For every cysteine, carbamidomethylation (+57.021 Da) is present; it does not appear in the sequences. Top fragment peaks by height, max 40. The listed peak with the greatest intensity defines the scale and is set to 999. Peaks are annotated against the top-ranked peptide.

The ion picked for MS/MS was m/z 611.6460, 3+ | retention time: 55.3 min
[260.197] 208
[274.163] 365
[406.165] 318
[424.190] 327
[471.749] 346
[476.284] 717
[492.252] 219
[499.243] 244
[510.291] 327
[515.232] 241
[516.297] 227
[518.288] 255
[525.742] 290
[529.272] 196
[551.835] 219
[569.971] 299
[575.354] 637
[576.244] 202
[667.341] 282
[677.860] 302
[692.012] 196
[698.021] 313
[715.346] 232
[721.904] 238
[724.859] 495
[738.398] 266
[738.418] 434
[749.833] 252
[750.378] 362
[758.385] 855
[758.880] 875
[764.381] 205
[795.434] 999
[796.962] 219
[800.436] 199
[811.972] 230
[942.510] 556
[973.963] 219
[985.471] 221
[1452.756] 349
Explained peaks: y4 476.28 | y5 +V 575.35 | y6 +Y 738.42 | y7 +G 795.43 | y8 +F 942.51 | y13^2 758.39 | y13^2+i 758.88
Proposed sequence: AFVPLSEM[+15.9949]FGYVTSLR
Match confidence: very likely
Error: -0.9 ppm | Order not fixed by the main ion series: A1-V3, P4-M8, T13-R16

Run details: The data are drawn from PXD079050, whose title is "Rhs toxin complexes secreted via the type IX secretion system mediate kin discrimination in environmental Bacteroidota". The sample is from Chryseobacterium nematophagum. Sample conditions: material: culture supernatant (secreted proteins); time: overnight culture; extract: TCA precipitation. The proteins were cleaved with trypsin. Measurements were performed with timsTOF HT as the instrument.